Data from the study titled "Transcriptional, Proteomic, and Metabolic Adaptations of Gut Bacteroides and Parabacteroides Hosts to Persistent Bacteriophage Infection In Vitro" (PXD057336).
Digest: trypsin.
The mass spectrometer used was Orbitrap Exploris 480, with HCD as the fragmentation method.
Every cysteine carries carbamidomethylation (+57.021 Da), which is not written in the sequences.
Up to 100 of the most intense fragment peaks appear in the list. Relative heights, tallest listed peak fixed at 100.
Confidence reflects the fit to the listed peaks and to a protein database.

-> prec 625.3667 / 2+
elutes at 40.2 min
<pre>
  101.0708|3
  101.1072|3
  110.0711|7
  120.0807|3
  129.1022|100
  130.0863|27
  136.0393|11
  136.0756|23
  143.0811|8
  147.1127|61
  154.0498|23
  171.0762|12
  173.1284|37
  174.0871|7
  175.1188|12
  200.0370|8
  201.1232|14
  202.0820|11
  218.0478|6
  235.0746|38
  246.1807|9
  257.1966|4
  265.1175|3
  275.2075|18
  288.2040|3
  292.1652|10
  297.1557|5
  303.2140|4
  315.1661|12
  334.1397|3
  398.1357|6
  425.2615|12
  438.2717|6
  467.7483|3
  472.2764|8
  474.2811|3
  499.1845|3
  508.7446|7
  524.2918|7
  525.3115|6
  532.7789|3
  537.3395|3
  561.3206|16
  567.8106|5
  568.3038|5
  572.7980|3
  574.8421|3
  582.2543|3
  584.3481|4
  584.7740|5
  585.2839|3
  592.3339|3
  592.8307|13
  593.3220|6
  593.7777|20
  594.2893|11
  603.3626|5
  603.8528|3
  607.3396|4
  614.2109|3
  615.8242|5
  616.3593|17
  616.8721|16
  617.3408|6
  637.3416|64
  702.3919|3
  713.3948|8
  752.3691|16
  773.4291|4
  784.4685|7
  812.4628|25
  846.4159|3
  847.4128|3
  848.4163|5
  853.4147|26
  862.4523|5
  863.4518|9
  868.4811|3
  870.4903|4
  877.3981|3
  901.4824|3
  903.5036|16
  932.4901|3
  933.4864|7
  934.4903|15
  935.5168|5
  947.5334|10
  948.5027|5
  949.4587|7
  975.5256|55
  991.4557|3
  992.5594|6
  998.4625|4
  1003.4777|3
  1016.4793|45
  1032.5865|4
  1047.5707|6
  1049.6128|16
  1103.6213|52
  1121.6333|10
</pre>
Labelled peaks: 129.1022 y1-H2O, 147.1127 y1, 975.5256 b8, 1103.6213 b9, 173.1284 a2, 130.0863 y1-NH3, 812.4628 b7, 136.0756 imm. Y, 275.2075 y2, 616.3593 prec-H2O++, 1049.6128 y8, 201.1232 b2, 315.1661 b3, 947.5334 a8, 713.3948 b6, 784.4685 a7, 525.3115 y8++, 438.2717 y3, 297.1557 b3-H2O, 1032.5865 y8-NH3, 584.3481 b5, 257.1966 y2-H2O, 574.8421 y9++, 537.3395 y4, 101.1072 imm. K
Peptide: TVNLREVYKK - high, 99%
Mods: none | Elemental formula: C56H96N16O16 | Theoretical neutral mass: 1248.7190 Da | Share of listed intensity explained: 44% | Cleavages seen: 8 of 9 | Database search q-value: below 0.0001 | Precursor neutral mass: 1248.719 Da | Order not shown by the fragments: L4-R5
Probable second peptide in the scan: SM[Oxidation]YTDPDHLR (2+, m/z 625.78): 175.1188 y1, 235.0746 b2, 288.2040 y2, 398.1357 b3, 425.2615 y3, 499.1845 b4, 614.2109 b5, 637.3416 y5, 752.3691 y6, 853.4147 y7, 1016.4793 y8